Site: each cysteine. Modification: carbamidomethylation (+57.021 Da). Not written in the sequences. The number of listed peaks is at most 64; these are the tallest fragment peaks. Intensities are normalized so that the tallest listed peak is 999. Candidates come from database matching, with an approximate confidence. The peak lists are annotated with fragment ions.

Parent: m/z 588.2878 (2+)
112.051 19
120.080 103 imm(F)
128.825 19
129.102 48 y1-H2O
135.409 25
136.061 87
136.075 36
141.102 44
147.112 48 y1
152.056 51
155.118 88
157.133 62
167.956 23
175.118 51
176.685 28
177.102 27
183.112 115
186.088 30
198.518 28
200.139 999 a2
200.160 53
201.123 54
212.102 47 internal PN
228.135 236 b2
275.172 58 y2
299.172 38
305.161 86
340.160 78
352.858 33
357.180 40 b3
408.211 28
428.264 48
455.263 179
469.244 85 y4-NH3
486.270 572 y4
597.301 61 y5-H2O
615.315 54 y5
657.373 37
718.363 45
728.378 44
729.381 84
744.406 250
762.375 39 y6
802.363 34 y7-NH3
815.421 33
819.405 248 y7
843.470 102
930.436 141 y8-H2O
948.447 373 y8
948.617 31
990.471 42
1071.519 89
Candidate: NIEGFEPNQK (confidence 0.99)
PTMs: none | Elemental formula: C51H78N14O18 | Mass error: -0.7 ppm | Cleavages seen: 7 of 9 | Termini: one end was not made by the enzyme

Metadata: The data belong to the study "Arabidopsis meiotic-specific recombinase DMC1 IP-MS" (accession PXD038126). The biological source of the sample is Arabidopsis thaliana. Recorded for this sample: treatment: anti-FLAG immunoprecipitation. enzyme=trypsin. Acquired on Orbitrap Fusion Lumos with HCD.